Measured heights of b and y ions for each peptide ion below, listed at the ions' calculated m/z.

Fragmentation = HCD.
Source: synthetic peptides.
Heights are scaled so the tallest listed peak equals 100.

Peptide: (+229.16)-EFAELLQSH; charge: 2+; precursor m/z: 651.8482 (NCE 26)
156.077, 100 y1
243.109, 64 y2
359.213, 5 b1
371.167, 17 y3
484.251, 9 y4
506.281, 4 b2
577.318, 4 b3
597.336, 5 y5
706.361, 24 b4
819.445, 48 b5
932.529, 43 b6
1060.588, 39 b7
1147.620, 32 b8

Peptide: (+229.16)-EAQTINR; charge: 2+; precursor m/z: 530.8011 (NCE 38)
175.119, 100 y1
289.162, 12 y2
316.180, 7 y5++
359.213, 26 b1
402.246, 9 y3
430.250, 20 b2
558.308, 47 b3
631.352, 22 y5
659.356, 79 b4
702.389, 44 y6
772.440, 28 b5
886.483, 28 b6

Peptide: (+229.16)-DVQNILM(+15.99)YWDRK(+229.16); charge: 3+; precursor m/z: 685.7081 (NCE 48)
266.692, 37 y2++
324.206, 2 y3++
345.197, 100 b1
376.276, 48 y1
444.266, 51 b2
498.777, 5 y5++
532.377, 16 y2
572.324, 67 b3
647.404, 4 y3
686.367, 96 b4
799.451, 31 b5
833.483, 3 y4
912.535, 9 b6

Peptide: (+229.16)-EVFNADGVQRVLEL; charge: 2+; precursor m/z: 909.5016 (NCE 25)
359.213, 15 b1
458.281, 15 b2
605.350, 6 b3
673.357, 8 b10++
719.393, 6 b4
722.891, 13 b11++
779.433, 26 b12++
790.430, 7 b5
843.954, 63 b13++
905.457, 88 b6
913.547, 100 y8
1028.573, 5 y9
1061.547, 5 b8
1213.654, 6 y11
1360.722, 6 y12
1459.790, 5 y13

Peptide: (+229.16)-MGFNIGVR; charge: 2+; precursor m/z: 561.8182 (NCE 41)
175.119, 73 y1
274.187, 4 y2
331.209, 10 y3
361.211, 14 b1
418.232, 22 b2
444.293, 9 y4
558.336, 5 y5
565.301, 32 b3
679.344, 100 b4
705.404, 5 y6
762.426, 27 y7
792.428, 16 b5
849.449, 37 b6

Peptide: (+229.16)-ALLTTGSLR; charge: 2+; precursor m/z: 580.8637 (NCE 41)
175.119, 100 y1
288.203, 10 y2
301.207, 69 b1
375.235, 5 y3
414.291, 78 b2
432.257, 15 y4
527.375, 58 b3
533.304, 12 y5
628.423, 35 b4
634.352, 17 y6
729.471, 15 b5
747.436, 22 y7
786.492, 23 b6
860.520, 22 y8
873.524, 21 b7

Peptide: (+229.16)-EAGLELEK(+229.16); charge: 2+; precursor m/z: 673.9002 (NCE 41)
359.213, 100 b1
376.276, 82 y1
430.250, 42 b2
459.279, 5 y6++
487.271, 72 b3
505.318, 41 y2
600.355, 51 b4
618.402, 42 y3
729.398, 93 b5
747.445, 22 y4
842.482, 27 b6
860.529, 7 y5
917.551, 17 y6
971.525, 21 b7
988.588, 24 y7

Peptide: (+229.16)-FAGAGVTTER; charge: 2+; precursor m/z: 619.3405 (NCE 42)
175.119, 92 y1
304.162, 8 y2
377.239, 41 b1
405.209, 8 y3
448.276, 21 b2
505.297, 26 b3
576.334, 29 b4
633.356, 100 b5
662.347, 8 y6
732.424, 36 b6
790.405, 20 y8
833.472, 13 b7
861.442, 34 y9
934.520, 3 b8

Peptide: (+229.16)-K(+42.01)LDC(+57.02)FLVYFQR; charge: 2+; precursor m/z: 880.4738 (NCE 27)
175.119, 28 y1
303.178, 7 y2
400.276, 62 b1
450.246, 11 y3
468.247, 6 b5++
513.360, 25 b2
524.789, 17 b6++
574.323, 16 b7++
613.309, 22 y4
628.387, 100 b3
712.378, 9 y5
788.417, 6 b4
825.462, 9 y6
935.486, 12 b5
972.530, 7 y7
1048.570, 19 b6
1132.561, 64 y8
1147.638, 32 b7
1247.588, 18 y9
1310.702, 16 b8
1360.672, 32 y10
1457.770, 9 b9
1585.829, 8 b10

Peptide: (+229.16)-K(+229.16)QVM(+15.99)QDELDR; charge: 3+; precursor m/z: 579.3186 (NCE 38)
175.119, 100 y1
290.146, 4 y2
294.218, 12 b1++
358.247, 29 b2++
403.230, 17 y3
407.781, 29 b3++
481.299, 8 b4++
532.273, 46 y4
587.428, 4 b1
602.842, 17 b6++
647.299, 4 y5
667.363, 12 b7++
775.358, 8 y6
781.418, 12 b9++

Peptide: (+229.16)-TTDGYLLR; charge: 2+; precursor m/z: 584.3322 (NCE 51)
175.119, 100 y1
288.203, 11 y2
331.218, 18 b1
401.287, 4 y3
432.266, 11 b2
547.292, 80 b3
604.314, 69 b4
621.372, 27 y5
736.399, 3 y6
767.377, 12 b5

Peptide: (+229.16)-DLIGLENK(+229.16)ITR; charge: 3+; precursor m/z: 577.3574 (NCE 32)
175.119, 47 y1
276.167, 5 y2
345.197, 27 b1
373.758, 3 y4++
389.251, 4 y3
430.779, 68 y5++
458.281, 22 b2
495.301, 9 y6++
551.843, 4 y7++
580.353, 38 y8++
628.387, 48 b4
636.896, 28 y9++
671.411, 76 b8++
693.438, 69 y10++
727.953, 50 b9++
741.471, 29 b5
778.477, 100 b10++
860.552, 5 y5
870.513, 35 b6
989.594, 4 y6
1159.700, 9 y8

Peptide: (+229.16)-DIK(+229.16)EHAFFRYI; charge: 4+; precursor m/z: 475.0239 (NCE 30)
132.102, 1 y1
345.197, 4 b1
361.218, 47 b5+++
373.205, 3 y5++
384.897, 23 b6+++
408.273, 12 b3++
408.724, 2 y6++
433.920, 3 b7+++
451.266, 2 y3
472.794, 100 b4++
477.253, 5 y7++
480.605, 1 y9+++
518.299, 5 y10+++
534.977, 1 b9+++
541.324, 41 b5++
576.843, 5 b6++
598.335, 22 y4
745.403, 31 y5
816.440, 16 y6
953.499, 1 y7

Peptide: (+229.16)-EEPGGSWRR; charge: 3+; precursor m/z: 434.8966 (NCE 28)
175.119, 11 y1
259.153, 2 y3++
302.669, 1 y4++
331.180, 2 y5++
331.220, 1 y2
359.213, 6 b1
408.217, 100 y7++
472.738, 5 y8++
488.255, 52 b2
564.785, 12 b8++
642.330, 3 b4
699.351, 3 b5